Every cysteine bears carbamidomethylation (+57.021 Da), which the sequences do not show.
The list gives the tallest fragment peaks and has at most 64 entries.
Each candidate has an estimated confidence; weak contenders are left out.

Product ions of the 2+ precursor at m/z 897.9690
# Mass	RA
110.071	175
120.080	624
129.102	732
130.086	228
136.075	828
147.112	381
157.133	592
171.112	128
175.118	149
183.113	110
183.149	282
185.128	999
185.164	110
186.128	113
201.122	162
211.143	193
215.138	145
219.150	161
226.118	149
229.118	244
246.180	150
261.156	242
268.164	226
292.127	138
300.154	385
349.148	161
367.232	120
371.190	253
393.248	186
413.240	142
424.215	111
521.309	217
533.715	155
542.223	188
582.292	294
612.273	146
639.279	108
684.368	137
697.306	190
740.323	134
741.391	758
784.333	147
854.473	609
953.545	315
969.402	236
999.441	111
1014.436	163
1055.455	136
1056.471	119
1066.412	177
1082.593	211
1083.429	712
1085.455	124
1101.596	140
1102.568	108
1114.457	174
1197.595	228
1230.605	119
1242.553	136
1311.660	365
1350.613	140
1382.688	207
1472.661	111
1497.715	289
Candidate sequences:
  LALDANDEVIGYQFVK (0.99)
Modifications: none
Elemental formula: C82H127N19O26
Calculated mass: 1793.9200 Da
Precursor mass error: +1.9 ppm
Bond coverage: 13 of 15
Fragment assignments: b2 at 185.128 | Imm-Y at 136.075 | y6 at 741.391 | y1-H2O at 129.102 | Imm-F at 120.080 | y7 at 854.473 | a2 at 157.133 | ALD internal at 300.154 | y1 at 147.112 | y11 at 1311.660 | y8 at 953.545 | y13 at 1497.715 | ALDA internal at 371.190 | LD internal at 229.118 | y1-NH3 at 130.086 | y4 at 521.309 | y9 at 1082.593 | y12 at 1382.688 | y3 at 393.248 | LD-CO internal at 201.122 | GYQ internal at 349.148 | y2 at 246.180 | b4 at 413.240 | YQ internal at 292.127 | y5 at 684.368 | IG internal at 171.112

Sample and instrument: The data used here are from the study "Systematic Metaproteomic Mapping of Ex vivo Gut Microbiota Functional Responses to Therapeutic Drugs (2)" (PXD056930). Sample details: organism: human gut metagenome; material: feces (ex vivo cultured gut microbiota). Digestion protease: trypsin. How were the spectra acquired? On Orbitrap Exploris 480, using HCD.